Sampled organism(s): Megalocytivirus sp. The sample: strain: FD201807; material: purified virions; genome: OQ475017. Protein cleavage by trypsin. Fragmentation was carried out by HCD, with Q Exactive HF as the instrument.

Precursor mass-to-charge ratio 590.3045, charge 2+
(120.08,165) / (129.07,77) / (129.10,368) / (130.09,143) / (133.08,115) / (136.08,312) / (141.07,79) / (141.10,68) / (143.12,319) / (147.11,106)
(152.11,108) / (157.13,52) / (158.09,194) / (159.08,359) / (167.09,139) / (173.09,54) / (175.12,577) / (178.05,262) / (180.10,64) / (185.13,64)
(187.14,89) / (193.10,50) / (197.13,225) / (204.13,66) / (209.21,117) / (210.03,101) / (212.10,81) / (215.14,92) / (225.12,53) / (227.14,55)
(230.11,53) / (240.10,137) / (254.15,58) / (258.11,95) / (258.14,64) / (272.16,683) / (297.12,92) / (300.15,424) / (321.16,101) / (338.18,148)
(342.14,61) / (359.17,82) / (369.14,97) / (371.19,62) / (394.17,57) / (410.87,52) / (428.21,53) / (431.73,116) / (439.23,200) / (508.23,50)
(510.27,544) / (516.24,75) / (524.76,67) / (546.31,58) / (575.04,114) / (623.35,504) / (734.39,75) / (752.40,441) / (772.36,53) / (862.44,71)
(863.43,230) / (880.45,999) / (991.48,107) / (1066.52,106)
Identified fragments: {"immonium Y": 136.08, "int IA-CO": 157.13, "y1-NH3": 158.09, "int AT": 173.09, "y1": 175.12, "int IA": 185.13, "int QE-CO": 230.11, "int QE-H2O": 240.10, "int QE": 258.11, "a2": 272.16, "b2": 300.15, "y2-NH3": 321.16, "y2": 338.18, "int QEI": 371.19, "b3": 428.21, "y7-H2O²⁺": 431.73, "y3": 439.23, "y4": 510.27, "y8-H2O²⁺": 524.76, "y5": 623.35, "y6-H2O": 734.39, "y6": 752.40, "y7-H2O": 862.44, "y7-NH3": 863.43, "y7": 880.45, "y8": 1066.52}
Putative IDs:
1. LE(cam)QEIATYR [65%]
2. (cam)-LEQEIATYR [25%]
The peaks do not settle the modification site.